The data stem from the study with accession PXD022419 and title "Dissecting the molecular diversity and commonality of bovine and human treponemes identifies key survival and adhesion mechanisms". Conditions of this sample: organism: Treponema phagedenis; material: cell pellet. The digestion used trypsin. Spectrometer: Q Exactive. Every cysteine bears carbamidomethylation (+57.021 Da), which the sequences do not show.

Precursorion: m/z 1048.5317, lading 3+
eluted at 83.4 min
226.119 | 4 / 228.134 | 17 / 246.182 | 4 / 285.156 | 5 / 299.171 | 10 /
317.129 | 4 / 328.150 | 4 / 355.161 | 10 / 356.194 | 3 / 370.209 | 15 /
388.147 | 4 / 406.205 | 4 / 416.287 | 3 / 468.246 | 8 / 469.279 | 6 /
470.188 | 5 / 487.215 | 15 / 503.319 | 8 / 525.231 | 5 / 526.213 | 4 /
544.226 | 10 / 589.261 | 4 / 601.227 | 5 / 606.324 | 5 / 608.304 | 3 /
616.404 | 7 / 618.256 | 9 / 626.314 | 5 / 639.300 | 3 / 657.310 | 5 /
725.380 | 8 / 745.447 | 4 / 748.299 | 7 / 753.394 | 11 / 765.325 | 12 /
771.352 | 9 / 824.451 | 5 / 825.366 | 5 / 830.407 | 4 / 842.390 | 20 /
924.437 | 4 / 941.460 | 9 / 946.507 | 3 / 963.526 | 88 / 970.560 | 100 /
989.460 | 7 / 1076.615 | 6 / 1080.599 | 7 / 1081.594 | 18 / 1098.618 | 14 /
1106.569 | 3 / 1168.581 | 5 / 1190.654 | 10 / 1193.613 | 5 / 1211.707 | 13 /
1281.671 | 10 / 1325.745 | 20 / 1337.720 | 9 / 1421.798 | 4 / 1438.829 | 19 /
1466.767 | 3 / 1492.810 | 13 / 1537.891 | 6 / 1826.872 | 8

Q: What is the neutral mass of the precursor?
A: 3142.573 Da, which is the difference m/z − 1.00728 multiplied by 3.

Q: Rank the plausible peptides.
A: SDVNAMFPETTDLNAVLNLQPQELSAVVK (good)

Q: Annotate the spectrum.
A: int(QP) 226.119, int(LN) 228.134, y2 246.182, int(VNA) 285.156, int(LNA) 299.171, int(NAM) 317.129, int(PET) 328.150, int(PQE) 355.161, int(NLQ) 356.194, y4 416.287, int(PQEL) 468.246, int(LNLQ) 469.279, b5-NH3 470.188, b5 487.215, y5 503.319, int(PETTD) 544.226, b6-NH3 601.227, y6 616.404, b6 618.256, int(PQELSA) 626.314, int(PETTDL) 657.310, y7 745.447, b7-NH3 748.299, b7 765.325, y9 970.560, y10-H2O 1080.599, y10-NH3 1081.594, y10 1098.618, y11 1211.707, y12 1325.745, y13-NH3 1421.798, y13 1438.829, y14 1537.891

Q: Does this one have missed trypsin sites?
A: Zero.

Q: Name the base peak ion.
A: That's y9 at m/z 970.560, in other words the last 9 residues (PQELSAVVK), charge 1+.

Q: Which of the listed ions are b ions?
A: b5, b6 and b7.

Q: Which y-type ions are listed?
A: y2, y4, y5, y6, y7, y9, y10, y11, y12, y13 and y14.